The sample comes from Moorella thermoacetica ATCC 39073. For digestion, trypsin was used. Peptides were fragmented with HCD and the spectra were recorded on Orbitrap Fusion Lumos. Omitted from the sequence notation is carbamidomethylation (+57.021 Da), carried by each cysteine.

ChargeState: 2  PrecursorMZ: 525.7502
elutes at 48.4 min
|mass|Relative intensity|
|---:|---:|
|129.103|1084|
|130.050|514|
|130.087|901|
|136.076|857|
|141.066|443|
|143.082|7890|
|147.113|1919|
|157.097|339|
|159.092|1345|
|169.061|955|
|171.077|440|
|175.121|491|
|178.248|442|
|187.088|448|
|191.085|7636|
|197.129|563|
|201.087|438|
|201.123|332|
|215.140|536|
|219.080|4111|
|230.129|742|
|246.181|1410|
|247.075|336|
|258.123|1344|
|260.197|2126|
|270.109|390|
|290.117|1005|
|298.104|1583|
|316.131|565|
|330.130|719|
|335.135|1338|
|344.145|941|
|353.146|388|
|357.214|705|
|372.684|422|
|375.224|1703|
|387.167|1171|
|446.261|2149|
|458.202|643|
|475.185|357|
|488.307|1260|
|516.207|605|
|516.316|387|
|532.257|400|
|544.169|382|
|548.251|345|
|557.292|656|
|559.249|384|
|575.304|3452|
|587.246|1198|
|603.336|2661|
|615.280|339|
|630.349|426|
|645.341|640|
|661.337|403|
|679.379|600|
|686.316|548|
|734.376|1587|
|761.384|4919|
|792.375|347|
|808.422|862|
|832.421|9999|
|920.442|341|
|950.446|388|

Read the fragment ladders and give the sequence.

The precursor ion at m/z 525.7502 carries charge 2+, so its neutral mass is 1049.486 Da.

We read the y series from the C-terminus, starting from water plus a proton (19.018):
y1 147.113: +128.095 = K
y2 246.181: +99.068 = V
y3 375.224: +129.043 = E
y4 446.261: +71.037 = A
y5 575.304: +129.043 = E
y6 761.384: +186.080 = W
y7 832.421: +71.037 = A
Last y ion to MH+: 218.07 = maybe A + M(+15.99), or M + S; order not shown

b ladder, read from the N-terminal end, beginning with a proton (1.007):
b2 219.080: +218.073 = maybe A + M(+15.99), or M + S; order not shown
b3 290.117: +71.037 = A

Sequence with mass gaps: (218.073 Da)AWEAEVK.

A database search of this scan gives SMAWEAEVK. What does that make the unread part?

218.073: SM, 218.073 by calculation
Its calculated mass is 1049.485 Da, and the precursor gives 1049.486.

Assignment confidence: almost certain, 99%
What each peak is:
129.103,y1-H2O
130.087,y1-NH3
147.113,y1
159.092,immonium W
191.085,a2
201.087,internal-EA
219.080,b2
230.129,internal-AW-CO
246.181,y2
258.123,internal-AW
290.117,b3
316.131,internal-WE
330.130,internal-EAE
357.214,y3-H2O
372.684,y6-NH3 2+
375.224,y3
387.167,internal-AWE
446.261,y4
458.202,internal-AWEA
516.207,internal-WEAE
557.292,y5-H2O
575.304,y5
761.384,y6
832.421,y7
Apparently also in the isolation window: EGEMDLDLK/2 at m/z 525.24, with y2 260.197, y4 488.307, y5 603.336, y6 734.376, y8 920.442